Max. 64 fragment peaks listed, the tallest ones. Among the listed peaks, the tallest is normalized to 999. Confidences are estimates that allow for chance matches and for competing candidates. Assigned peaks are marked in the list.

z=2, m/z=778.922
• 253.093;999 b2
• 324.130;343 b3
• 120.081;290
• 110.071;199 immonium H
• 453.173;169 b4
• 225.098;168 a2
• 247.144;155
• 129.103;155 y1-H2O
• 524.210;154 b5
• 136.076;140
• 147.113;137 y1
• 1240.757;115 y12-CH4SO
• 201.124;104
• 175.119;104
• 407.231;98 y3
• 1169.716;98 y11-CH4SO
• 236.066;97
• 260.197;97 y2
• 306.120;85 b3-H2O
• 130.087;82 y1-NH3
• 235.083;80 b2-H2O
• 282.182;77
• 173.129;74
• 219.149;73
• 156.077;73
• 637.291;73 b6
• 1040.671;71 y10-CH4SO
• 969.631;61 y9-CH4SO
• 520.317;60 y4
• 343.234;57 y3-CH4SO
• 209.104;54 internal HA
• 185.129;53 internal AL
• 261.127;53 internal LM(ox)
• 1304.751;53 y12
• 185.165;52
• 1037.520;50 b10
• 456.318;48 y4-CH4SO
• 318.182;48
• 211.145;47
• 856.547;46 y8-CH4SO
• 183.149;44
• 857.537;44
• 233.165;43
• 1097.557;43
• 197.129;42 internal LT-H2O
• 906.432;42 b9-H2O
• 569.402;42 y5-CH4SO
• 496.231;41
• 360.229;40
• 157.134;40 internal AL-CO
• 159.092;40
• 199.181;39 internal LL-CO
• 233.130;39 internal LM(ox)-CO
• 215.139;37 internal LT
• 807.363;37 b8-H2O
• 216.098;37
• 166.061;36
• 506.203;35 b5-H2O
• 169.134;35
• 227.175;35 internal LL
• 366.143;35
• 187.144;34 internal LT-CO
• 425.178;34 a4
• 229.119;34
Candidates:
1. DHAEALTSVLLM(ox)LK, very strong
Chemical formula: C68H117N17O22S
Monoisotopic mass: 1555.8280 Da
Bond coverage: 9 of 13

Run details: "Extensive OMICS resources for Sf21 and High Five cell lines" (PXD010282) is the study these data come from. Species in the dataset: Spodoptera frugiperda and Trichoplusia ni. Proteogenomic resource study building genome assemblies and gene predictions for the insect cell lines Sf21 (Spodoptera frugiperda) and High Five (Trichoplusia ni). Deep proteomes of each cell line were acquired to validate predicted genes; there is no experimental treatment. Experimental condition: strain: Sf21; material: cells; extract: tryptic peptides, high pH reversed-phase prefractionated; method: MaxQuant Andromeda peak list, HCD FTMS. Digestion protease: trypsin. The peak lists were processed by MaxQuant, which moves fragments of known charge to their 1+ m/z.